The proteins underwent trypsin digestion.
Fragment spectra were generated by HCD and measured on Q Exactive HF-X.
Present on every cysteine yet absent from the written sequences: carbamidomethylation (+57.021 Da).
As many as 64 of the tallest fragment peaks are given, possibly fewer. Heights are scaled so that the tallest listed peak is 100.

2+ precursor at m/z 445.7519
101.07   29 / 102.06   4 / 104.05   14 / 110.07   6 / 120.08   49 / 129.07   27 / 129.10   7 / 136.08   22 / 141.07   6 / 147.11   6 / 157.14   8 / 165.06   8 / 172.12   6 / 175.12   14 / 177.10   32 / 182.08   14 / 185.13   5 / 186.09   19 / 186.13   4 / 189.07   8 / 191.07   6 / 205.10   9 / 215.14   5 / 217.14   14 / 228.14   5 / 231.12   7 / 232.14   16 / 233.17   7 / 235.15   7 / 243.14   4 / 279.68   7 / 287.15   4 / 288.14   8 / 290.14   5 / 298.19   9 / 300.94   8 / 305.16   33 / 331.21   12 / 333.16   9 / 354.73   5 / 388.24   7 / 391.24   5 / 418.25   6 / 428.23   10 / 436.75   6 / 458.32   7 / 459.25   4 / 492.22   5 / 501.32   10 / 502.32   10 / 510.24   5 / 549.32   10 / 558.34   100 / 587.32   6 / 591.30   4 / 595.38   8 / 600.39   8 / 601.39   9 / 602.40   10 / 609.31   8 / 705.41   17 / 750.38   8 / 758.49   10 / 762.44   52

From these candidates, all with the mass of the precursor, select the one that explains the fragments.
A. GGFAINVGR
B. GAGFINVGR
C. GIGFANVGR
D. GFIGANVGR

Answer: B
Match counts for b and y ions: 6 for A, 10 for B, 4 for C and 5 for D.

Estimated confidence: near certain
Marked peaks:
- 175.12: y1+ +R
- 232.14: y2+ +G
- 331.21: y3+ +V
- 558.34: y5+ +IN
- 279.68: y5++
- 705.41: y6+ +F
- 762.44: y7+ +G
- 129.07: b2+ +GA
- 186.09: b3+ +G
- 333.16: b4+ +F
- 428.23: b5-H2O+
- 101.07: a2+
- 305.16: a4+
- 436.75: precursor-H2O++
- 177.10: int GF-CO
- 205.10: int GF
- 228.14: int IN
- 120.08: imm F
Probable co-eluting peptide: MGVVLAAAR/2 at m/z 444.27, with b2+ 189.07, b3+ 288.14, y4+ 388.24, y5+ 501.32, y6+ 600.39